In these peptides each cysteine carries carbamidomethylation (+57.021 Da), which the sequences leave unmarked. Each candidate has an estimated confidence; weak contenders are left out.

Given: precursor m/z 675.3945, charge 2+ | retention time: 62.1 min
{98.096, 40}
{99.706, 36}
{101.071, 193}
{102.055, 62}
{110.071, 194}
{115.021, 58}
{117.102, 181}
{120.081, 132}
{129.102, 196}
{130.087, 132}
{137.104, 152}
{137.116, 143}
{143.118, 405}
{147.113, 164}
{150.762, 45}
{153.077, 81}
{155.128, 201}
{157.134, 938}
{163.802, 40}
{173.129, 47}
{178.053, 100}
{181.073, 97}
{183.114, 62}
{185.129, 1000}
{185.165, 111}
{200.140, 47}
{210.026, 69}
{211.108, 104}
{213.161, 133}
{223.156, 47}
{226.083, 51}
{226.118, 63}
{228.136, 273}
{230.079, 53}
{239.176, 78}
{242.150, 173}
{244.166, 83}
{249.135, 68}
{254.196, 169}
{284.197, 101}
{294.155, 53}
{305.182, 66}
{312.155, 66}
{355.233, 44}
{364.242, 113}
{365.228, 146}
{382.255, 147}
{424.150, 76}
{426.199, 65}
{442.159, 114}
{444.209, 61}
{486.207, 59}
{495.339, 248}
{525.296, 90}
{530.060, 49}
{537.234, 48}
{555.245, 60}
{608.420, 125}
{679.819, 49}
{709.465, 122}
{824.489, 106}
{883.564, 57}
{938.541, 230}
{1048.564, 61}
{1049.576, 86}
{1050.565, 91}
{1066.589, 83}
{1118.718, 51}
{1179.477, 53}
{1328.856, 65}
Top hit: ALVQNDTLLQVK[Label:13C(6)15N(2)]
Posterior probability: 99%
Molecular formula: C53[13C]6H104N14[15N]2O19; Explained intensity: 57%; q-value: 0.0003; Protein match: Histone H1.10 (H1-10, Q92522); Species: Homo sapiens; Order not shown by the fragments: A1-L2
Fragment ions:
mz,ion
155.13,y1
254.20,y2
382.26,y3
495.34,y4
608.42,y5
709.47,y6
824.49,y7
938.54,y8
1066.59,y9
185.13,b2
284.20,b3
137.12,y1-H2O
364.24,y3-H2O
365.23,y3-NH3
1049.58,y9-NH3
525.30,y9-NH3^2+
157.13,a2
185.17,LV-CO internal
200.14,VQ-CO internal
213.16,LV internal
228.14,VQ internal
230.08,ND internal
242.15,LQ internal
355.23,LLQ internal
444.21,NDTL internal
101.07,imm. Q

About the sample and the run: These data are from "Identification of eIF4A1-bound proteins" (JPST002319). organism=Homo sapiens. Sample details: strain: HEK293; material: cells; extract: streptavidin pulldown; silac mix: light naive cells vs heavy SBP-tagged eIF4A1-expressing cells. For digestion, trypsin was used. Mass spectrometer used: Q Exactive.